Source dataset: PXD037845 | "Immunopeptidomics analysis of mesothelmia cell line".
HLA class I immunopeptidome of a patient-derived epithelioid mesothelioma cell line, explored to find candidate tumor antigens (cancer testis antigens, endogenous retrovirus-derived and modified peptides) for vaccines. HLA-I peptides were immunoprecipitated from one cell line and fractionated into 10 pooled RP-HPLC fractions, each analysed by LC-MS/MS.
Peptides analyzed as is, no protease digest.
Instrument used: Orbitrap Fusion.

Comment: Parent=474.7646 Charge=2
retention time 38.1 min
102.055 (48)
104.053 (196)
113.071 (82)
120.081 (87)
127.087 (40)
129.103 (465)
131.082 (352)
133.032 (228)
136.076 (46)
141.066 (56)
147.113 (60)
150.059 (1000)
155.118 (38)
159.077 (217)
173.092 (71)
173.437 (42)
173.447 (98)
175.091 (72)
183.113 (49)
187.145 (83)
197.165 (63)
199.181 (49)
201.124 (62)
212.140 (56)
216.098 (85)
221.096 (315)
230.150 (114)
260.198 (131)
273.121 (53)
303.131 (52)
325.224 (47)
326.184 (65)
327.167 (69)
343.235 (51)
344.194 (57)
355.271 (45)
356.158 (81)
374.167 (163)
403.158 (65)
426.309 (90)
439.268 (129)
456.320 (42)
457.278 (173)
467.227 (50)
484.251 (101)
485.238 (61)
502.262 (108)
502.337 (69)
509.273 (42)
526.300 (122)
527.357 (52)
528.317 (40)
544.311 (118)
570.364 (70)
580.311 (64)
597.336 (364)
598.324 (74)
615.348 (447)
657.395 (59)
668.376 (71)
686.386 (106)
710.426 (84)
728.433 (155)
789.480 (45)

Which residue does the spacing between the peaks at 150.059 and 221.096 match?
Delta = 71.037; match: alanine (A) (residue mass 71.037).

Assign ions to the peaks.
150.059 (y1), 221.096 (y2), 159.077 (b2), 273.121 (b3), 374.167 (b4), 502.262 (b5), 615.348 (b6), 728.433 (b7), 141.066 (b2-H2O), 356.158 (b4-H2O), 484.251 (b5-H2O), 485.238 (b5-NH3), 597.336 (b6-H2O), 598.324 (b6-NH3), 710.426 (b7-H2O), 131.082 (a2), 212.140 (internal-TK-H2O), 216.098 (internal-NT), 230.150 (internal-TK), 303.131 (internal-SNT), 325.224 (internal-TKL-H2O), 326.184 (internal-NTK-H2O), 343.235 (internal-TKL), 344.194 (internal-NTK), 355.271 (internal-KLI), 426.309 (internal-KLIA), 456.320 (internal-TKLI), 457.278 (internal-NTKL), 104.053 (imm(M))

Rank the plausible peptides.
ASNTKLIAM
P(correct): 0.99

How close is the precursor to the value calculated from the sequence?
Since the calculated m/z is 474.7628, the error works out to +3.8 ppm.